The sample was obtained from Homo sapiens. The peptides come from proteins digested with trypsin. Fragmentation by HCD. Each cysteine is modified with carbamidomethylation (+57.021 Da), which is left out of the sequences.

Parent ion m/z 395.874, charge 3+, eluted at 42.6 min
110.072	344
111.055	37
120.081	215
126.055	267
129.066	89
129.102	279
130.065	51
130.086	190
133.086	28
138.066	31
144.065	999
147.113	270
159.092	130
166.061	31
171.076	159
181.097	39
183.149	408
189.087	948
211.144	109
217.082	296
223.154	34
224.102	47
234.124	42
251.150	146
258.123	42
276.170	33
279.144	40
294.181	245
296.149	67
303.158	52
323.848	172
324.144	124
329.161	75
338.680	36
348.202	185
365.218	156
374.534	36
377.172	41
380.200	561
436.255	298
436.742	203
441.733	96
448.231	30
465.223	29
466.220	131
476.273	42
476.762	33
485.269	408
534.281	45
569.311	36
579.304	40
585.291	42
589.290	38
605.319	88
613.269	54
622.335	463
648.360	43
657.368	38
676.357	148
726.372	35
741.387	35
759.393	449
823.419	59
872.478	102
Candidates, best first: {"DTPLHWAAFK": 0.99}
PTMs: none
Chemical formula: C57H80N14O14
Calculated mass: 1184.5978 Da
Species: Homo sapiens
Stretches of unproven order: D1-T2
Annotation:
  110.072 imm. H
  120.081 imm. F
  129.102 y1-H2O
  130.086 y1-NH3
  147.113 y1
  159.092 imm. W
  183.149 internal PL-CO
  189.087 a2
  211.144 internal PL
  217.082 b2
  223.154 internal LH-CO
  251.150 internal LH
  258.123 internal WA
  276.170 y2-H2O
  294.181 y2
  296.149 internal HW-CO
  303.158 y5-NH3++
  323.848 y8+++
  324.144 internal HW
  329.161 internal WAA
  348.202 internal PLH
  365.218 y3
  380.200 y6++
  436.255 y4
  436.742 y7++
  466.220 internal HWAA
  485.269 y8++
  534.281 internal PLHW
  605.319 internal PLHWA
  622.335 y5
  676.357 internal PLHWAA
  759.393 y6
  872.478 y7